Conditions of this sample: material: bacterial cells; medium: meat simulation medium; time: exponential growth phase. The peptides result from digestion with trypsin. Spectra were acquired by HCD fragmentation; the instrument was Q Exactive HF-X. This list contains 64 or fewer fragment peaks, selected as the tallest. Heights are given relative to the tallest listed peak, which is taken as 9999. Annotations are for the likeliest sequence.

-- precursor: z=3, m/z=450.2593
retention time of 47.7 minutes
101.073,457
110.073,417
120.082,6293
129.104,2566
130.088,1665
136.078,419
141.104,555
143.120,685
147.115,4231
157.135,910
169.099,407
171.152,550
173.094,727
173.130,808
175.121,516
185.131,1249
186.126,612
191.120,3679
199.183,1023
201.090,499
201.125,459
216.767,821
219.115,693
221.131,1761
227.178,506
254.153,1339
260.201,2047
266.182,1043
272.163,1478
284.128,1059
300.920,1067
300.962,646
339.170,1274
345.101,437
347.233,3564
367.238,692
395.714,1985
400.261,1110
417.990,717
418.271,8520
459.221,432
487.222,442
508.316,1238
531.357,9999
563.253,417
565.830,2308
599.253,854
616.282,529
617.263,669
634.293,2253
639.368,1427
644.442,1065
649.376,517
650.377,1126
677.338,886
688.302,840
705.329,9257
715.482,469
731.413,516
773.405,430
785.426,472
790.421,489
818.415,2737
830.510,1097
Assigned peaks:
ion	m/z
y5	531.357
b6	705.329
y4	418.271
imm(F)	120.082
y1	147.115
a2	191.120
y3	347.233
b7	818.415
y1-H2O	129.104
y10 2+	565.830
b5	634.293
y2	260.201
y1-NH3	130.088
internal IAS	272.163
y11 2+	639.368
internal IAS-H2O	254.153
internal AI	185.131
y9 2+	508.316
y4-H2O	400.261
y8	830.510
y6	644.442
y5 2+	266.182
internal II-CO	199.183
internal AI-CO	157.135
a6	677.338
b6-NH3	688.302
b2	219.115
b5-NH3	617.263
b5-H2O	616.282
internal II	227.178
a7	790.421
y7	715.482
y4-NH3 2+	201.125
internal DK(cam)DA	487.222
internal FDK(cam)D	563.253
Possible identities: {"AFDK(cam)DAIIASLK": "80%", "anything else": "20%"}